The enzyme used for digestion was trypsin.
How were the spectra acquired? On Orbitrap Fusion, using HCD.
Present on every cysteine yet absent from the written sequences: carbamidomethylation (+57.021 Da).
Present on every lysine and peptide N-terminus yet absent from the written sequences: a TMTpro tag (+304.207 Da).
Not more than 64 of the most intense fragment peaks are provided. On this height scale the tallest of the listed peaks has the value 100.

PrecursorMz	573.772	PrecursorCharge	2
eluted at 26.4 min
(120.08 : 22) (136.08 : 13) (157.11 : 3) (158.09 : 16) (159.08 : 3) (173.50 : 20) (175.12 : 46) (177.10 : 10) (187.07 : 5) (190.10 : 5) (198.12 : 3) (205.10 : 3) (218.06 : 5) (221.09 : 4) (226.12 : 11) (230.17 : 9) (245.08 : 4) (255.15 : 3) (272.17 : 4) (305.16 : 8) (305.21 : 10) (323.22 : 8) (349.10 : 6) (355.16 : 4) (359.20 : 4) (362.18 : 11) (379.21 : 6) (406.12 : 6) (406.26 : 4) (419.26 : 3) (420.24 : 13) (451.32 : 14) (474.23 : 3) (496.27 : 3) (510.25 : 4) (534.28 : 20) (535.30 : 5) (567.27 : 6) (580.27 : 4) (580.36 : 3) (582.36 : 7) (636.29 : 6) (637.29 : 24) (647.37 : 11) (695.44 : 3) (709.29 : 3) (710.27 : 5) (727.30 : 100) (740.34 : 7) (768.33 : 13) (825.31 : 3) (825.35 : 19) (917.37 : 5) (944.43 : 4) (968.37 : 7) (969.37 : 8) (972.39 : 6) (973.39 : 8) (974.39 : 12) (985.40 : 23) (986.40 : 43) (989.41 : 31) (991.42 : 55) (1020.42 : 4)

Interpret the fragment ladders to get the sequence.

Converting the precursor at m/z 573.772 (2+) to neutral mass gives 1145.529 Da.

From the C-terminus, the y series, with water plus one proton (19.018) as its origin:
y1 175.12: +156.10 = R
y3 379.21: +204.09 = possibly F + G
y4 510.25: +131.04 = M
y5 567.27: +57.02 = G
y6 727.30: +160.03 = C(+57.02)
From the last y ion to the whole peptide (MH+): 419.24 = D with the terminal +304.21

b fragments, read from the N-terminus, starting with one proton (1.007):
b1 420.24: +419.23 = D with the terminal +304.21
b2 580.27: +160.03 = C(+57.02)
b3 637.29: +57.02 = G
b4 768.33: +131.04 = M
b5 825.35: +57.02 = G
Beyond the last b ion, up to the whole peptide (MH+, less water): 303.18 = possibly F + R

b 825.35 plus y 175.12 differs from the neutral mass plus two protons by 147.07 = F

Matched to DCGMGFR, 1145.528 Da calc.

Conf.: almost certain, 99%
Peak identities: immonium F = 120.08, y1-H2O = 157.11, y1-NH3 = 158.09, y1 = 175.12, y2-NH3 = 305.16, whole tag = 305.21, CGM internal = 349.10, y3-NH3 = 362.18, y3 = 379.21, CGMG internal = 406.12, b1 = 420.24, y4 = 510.25, y5 = 567.27, b2 = 580.27, b3 = 637.29, y6-NH3 = 710.27, y6 = 727.30, a4 = 740.34, b4 = 768.33, b5 = 825.35